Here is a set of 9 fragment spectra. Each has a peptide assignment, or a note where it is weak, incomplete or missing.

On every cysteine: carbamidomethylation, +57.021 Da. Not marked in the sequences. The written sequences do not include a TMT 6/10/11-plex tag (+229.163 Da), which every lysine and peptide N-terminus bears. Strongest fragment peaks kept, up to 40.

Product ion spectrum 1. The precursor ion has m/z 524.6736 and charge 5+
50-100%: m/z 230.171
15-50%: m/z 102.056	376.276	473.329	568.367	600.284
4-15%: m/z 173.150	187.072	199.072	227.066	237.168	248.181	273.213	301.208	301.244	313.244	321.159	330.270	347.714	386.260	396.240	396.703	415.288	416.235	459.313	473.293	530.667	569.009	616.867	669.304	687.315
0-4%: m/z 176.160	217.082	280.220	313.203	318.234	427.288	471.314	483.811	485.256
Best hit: none found
Observed mass: 2618.332 Da

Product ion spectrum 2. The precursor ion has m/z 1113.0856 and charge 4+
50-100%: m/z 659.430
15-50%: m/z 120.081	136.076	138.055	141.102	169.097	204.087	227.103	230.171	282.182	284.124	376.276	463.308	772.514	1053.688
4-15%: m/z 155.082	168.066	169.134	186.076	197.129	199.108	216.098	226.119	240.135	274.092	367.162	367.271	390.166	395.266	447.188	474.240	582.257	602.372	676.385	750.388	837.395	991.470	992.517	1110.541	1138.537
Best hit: no reliable match
Observed mass: 4448.313 Da

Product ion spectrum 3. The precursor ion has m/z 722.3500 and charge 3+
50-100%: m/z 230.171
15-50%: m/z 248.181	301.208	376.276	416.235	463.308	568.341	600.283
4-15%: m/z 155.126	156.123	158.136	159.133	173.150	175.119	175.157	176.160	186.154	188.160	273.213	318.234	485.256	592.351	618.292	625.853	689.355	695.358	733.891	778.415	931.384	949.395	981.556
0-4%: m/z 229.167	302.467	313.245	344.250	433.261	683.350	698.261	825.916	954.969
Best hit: ADS[+79.9663]DSEDKGEESK at M+1 (fairly confident); else ADSDS[+79.9663]EDKGEESK at M+1 (doubtful)
Backbone bonds with an ion: 9 of 12 | Observed mass: 2164.028 Da (M+1 peak) | Residues the ladder does not order: S3-D4, S5-E6, G9-E10
Peaks accounted for (top candidate):
tag ion: 230.171
a(1): 273.213
b(1): 301.208
y(1): 376.276
b(2): 416.235
y(2): 463.308
b(3)-H3PO4: 485.256
y(6)^2+: 568.341
y(3): 592.351
b(4)-H3PO4: 600.283
y(7)^2+: 625.853
p-H3PO4^3+: 689.355
b(4): 698.261
y(9)^2+: 733.891
y(5): 778.415
y(11)-H3PO4^2+: 825.916
b(7)-H3PO4: 931.384

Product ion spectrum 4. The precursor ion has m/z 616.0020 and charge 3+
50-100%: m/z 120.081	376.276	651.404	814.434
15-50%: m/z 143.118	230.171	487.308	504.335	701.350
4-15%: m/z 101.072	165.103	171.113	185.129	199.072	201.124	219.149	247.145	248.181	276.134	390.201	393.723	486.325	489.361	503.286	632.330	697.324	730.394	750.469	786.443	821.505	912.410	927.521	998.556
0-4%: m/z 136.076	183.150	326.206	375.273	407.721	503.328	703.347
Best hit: CIES[+79.9663]LIAVFQK (confident)
Backbone bonds with an ion: 9 of 10 | Observed mass: 1844.984 Da | Residues the ladder does not order: S4-L5
Peaks accounted for:
immonium Q: 101.072
immonium F: 120.081
int. AV-CO: 143.118
int. AV: 171.113
int. IA: 185.129
int. VF-CO: 219.149
tag ion: 230.171
int. VF: 247.145
int. FQ: 276.134
y(3)^2+: 326.206
y(1): 376.276
b(1): 390.201
y(2)-H2O: 486.325
y(2)-NH3: 487.308
b(2): 503.286
y(2): 504.335
b(3): 632.330
y(3): 651.404
b(4)-H3PO4: 701.350
y(4): 750.469
b(5)-H3PO4: 814.434
y(5): 821.505
b(5): 912.410
b(6)-H3PO4: 927.521
b(7)-H3PO4: 998.556

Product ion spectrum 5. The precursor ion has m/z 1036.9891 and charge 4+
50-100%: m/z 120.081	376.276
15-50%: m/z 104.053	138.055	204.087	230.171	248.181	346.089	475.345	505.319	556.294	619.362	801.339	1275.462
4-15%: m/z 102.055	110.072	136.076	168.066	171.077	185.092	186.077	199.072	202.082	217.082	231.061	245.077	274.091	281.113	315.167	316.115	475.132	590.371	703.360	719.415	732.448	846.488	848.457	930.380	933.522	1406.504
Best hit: no reliable match
Observed mass: 4143.927 Da

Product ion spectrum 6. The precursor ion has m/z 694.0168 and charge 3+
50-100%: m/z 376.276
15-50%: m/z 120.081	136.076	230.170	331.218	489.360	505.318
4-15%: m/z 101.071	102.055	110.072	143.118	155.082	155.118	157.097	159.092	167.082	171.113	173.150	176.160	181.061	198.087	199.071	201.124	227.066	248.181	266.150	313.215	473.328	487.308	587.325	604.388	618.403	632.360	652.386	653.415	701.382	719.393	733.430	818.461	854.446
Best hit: TPGFSVQS[+79.9663]ISDFEK (fairly confident); else TPGFSVQSIS[+79.9663]DFEK (doubtful)
Backbone bonds with an ion: 8 of 13 | Observed mass: 2079.029 Da | Residues the ladder does not order: P2-F4, Q7-I9, S10-D11
Peaks accounted for (top candidate):
immonium Q: 101.071
immonium E: 102.055
immonium F: 120.081
int. PG: 155.082
int. IS: 201.124
tag ion: 230.170
b(1): 331.218
y(1): 376.276
y(2)-H2O: 487.308
y(2): 505.318
b(4): 632.360
y(3): 652.386
b(5)-H2O: 701.382
b(5): 719.393
b(6): 818.461
y(5): 854.446

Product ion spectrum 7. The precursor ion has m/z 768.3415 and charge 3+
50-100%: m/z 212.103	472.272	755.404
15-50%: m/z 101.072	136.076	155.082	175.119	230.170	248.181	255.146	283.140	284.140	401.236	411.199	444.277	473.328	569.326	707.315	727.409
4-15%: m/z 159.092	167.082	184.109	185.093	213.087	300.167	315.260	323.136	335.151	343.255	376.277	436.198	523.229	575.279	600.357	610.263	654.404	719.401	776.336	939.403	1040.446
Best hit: GGGAPWPGGAQTYS[+79.9663]PSSTCR (confident)
Backbone bonds with an ion: 10 of 19 | Observed mass: 2302.003 Da | Residues the ladder does not order: G1-G3, P7-S14
Peaks accounted for:
immonium Q: 101.072
immonium Y: 136.076
int. PG: 155.082
immonium W: 159.092
int. PS-H2O: 167.082
y(1): 175.119
int. PS: 185.093
int. PGG: 212.103
tag ion: 230.170
int. GGAP: 283.140
int. PW: 284.140
y(2): 335.151
b(3): 401.236
int. PGGAQ: 411.199
y(3): 436.198
a(4): 444.277
b(4): 472.272
y(4): 523.229
b(5): 569.326
y(5): 610.263
y(6): 707.315
a(6): 727.409
b(6): 755.404
y(7)-H3PO4: 776.336
y(8)-H3PO4: 939.403
y(9)-H3PO4: 1040.446

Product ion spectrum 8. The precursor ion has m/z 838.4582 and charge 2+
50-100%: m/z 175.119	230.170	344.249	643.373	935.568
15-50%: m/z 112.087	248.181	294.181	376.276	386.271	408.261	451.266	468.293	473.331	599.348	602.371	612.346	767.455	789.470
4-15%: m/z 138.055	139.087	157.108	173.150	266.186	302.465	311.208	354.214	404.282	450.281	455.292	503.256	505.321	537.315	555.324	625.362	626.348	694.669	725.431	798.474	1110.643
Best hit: RSTS[+79.9663]PIIGSPPVR (fairly confident); else RS[+79.9663]TSPIIGSPPVR (doubtful)
Backbone bonds with an ion: 7 of 12 | Observed mass: 1674.902 Da | Residues the ladder does not order: S2-S4, P5-I6, P10-V12
Peaks accounted for (top candidate):
immonium R-NH3: 112.087
y(1)-H2O: 157.108
y(1): 175.119
tag ion: 230.170
int. PPV: 294.181
y(3)-NH3: 354.214
b(1): 386.271
y(4)-H2O: 450.281
y(4)-NH3: 451.266
b(2)-H2O: 455.292
y(4): 468.293
y(5)-H2O: 537.315
y(5): 555.324
y(6): 612.346
b(4)-H3PO4: 643.373
y(7): 725.431
p-H3PO4^2+: 789.470
y(9): 935.568
b(9)-H3PO4: 1110.643

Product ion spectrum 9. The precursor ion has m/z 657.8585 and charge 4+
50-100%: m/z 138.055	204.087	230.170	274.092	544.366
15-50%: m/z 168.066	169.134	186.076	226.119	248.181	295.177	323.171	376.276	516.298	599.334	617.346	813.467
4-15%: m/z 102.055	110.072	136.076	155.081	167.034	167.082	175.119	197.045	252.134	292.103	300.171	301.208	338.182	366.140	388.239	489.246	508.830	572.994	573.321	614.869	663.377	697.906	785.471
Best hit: no peptide assigned
Observed mass: 2627.405 Da

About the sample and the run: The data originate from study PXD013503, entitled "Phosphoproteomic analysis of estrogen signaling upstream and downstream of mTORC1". Sample species: Homo sapiens. Cells digested with trypsin, TMT-labelled, phosphopeptide-enriched and fractionated; LC-MS/MS on a Q Exactive. Data acquired on Q Exactive.